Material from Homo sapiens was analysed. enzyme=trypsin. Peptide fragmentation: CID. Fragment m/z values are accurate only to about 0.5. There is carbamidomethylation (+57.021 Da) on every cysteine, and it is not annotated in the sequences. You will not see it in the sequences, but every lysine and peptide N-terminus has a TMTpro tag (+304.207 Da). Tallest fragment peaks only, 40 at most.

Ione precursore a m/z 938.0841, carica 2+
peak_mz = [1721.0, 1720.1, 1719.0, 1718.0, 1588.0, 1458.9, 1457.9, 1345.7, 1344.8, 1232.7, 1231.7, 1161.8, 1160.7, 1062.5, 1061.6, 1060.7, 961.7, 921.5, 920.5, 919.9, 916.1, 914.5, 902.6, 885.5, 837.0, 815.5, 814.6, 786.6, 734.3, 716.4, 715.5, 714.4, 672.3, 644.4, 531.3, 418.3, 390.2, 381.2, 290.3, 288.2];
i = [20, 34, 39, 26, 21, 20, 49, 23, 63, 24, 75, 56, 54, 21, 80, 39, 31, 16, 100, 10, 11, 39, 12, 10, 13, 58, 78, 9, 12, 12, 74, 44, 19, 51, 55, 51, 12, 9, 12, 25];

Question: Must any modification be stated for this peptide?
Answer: None to report.

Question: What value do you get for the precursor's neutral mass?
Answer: 1874.154 Da; that is (m/z − 1.00728) times 2.

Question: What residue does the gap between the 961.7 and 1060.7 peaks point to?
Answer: The residue matching the gap of 99.0 is valine (V), residue mass 99.1.

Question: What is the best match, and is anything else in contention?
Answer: LLLAVFVTPLTDLR
Match probability: 0.99

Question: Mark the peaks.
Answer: 288.2 (y2), 390.2 (a1), 418.3 (b1), 531.3 (b2 or y9²⁺), 644.4 (b3), 714.4 (y6), 715.5 (b4), 716.4 (b4 13C), 786.6 (a5), 814.6 (b5), 815.5 (y7), 914.5 (y8), 961.7 (b6), 1060.7 (b7), 1061.6 (y9), 1062.5 (y9 13C), 1160.7 (y10), 1161.8 (b8), 1231.7 (y11), 1232.7 (y11 13C), 1344.8 (y12), 1345.7 (y12 13C), 1457.9 (y13), 1458.9 (y13 13C), 1588.0 (b12)

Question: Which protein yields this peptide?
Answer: DNA mismatch repair protein Msh2 (MSH2, P43246), residues 431 to 444.

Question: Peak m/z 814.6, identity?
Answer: Identity of m/z 814.6: b5 - the first 5 residues (LLLAV), charge 1+.

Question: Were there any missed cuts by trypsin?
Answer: Missed cleavages: none.